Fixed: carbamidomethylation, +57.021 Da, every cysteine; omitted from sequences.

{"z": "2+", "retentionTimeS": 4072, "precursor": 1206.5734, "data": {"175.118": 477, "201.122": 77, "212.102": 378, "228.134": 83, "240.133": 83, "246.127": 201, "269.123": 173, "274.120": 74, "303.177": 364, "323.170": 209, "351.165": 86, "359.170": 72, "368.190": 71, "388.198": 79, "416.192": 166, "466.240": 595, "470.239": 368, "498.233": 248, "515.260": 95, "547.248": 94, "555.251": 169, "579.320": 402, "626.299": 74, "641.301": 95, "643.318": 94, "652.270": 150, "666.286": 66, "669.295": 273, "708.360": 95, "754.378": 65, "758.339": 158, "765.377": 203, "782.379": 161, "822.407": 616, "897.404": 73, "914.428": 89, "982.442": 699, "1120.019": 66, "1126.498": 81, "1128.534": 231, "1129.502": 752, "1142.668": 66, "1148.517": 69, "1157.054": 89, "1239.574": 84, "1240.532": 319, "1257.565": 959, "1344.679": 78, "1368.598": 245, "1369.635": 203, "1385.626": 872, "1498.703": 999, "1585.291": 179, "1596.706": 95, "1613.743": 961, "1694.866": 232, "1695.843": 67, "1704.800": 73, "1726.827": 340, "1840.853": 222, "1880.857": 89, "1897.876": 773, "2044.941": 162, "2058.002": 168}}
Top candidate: VGPNFGNLDLQQFCGGEIYQR
Assignment confidence: firm, 99%
Modified residues: only the fixed ones | Calculated mass: 2411.1328 Da | Precursor mass error: -0.2 ppm | Explained intensity: 82% | Source protein: Uncharacterized protein (PTTT1_LOCUS4324, A0A8J9WZW6) | Residues: 285-305 | Organism: Phaeodactylum tricornutum | Observed mass: 2411.132 Da
Peak assignments:
175.118,y1
303.177,y2
466.240,y3
579.320,y4
708.360,y5
765.377,y6
822.407,y7
982.442,y8
1129.502,y9
1257.565,y10
1385.626,y11
1498.703,y12
1613.743,y13
1726.827,y14
1840.853,y15
1897.876,y16
2044.941,y17
1128.534,y19 2+
1157.054,y20 2+
368.190,b4
515.260,b5
914.428,b9
1704.800,b16
1239.574,y10-H2O
1240.532,y10-NH3
1368.598,y11-NH3
1596.706,y13-NH3
1880.857,y16-NH3
1120.019,y19-NH3 2+
1148.517,y20-NH3 2+
351.165,b4-NH3
498.233,b5-NH3
555.251,b6-NH3
669.295,b7-NH3
782.379,b8-NH3
897.404,b9-NH3
212.102,PN internal
228.134,NL internal
269.123,GPN internal
359.170,PNF internal
416.192,GPNF internal
643.318,PNFGNL internal

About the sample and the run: The sample comes from Phaeodactylum tricornutum. Experimental condition: material: cells. Protease used: trypsin. MS/MS acquired on Q Exactive Plus.